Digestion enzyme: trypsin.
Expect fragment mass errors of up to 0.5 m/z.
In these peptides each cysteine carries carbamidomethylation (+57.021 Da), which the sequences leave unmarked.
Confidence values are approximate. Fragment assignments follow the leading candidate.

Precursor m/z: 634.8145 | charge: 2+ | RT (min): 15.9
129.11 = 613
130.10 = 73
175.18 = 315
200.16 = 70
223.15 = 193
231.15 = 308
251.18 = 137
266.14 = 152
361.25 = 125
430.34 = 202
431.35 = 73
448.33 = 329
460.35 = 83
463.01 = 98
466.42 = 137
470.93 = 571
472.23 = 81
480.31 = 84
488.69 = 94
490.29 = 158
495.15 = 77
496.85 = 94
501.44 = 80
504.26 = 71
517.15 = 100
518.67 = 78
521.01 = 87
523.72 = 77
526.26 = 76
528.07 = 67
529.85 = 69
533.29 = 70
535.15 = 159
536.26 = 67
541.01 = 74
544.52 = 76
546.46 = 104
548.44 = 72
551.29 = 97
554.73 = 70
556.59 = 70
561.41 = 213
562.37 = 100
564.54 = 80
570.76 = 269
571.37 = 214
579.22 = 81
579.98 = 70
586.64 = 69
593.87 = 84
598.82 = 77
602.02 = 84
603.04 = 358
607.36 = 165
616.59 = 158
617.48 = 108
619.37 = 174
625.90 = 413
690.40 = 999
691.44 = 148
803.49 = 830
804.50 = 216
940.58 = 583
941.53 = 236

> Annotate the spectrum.
y1 175.18 | y3 361.25 | y4 490.29 | y5 619.37 | y6 690.40 | y7 803.49 | y8 940.58 | y8 2+ 470.93 | y9 2+ 535.15 | b4 466.42 | b4-H2O 448.33 | b5-H2O 561.41 | p-H2O 2+ 625.90 | y6 M+1 691.44 | y7 M+1 804.50 | y8 M+1 941.53

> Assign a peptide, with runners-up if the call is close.
- EAKHIAEEADR 0.99

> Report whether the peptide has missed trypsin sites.
1, on the C-terminal side of K3.

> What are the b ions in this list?
b4.

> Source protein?
Tropomyosin alpha-3 chain (Tpm3, P21107), residues 151 to 161 (shared; other genes: 1).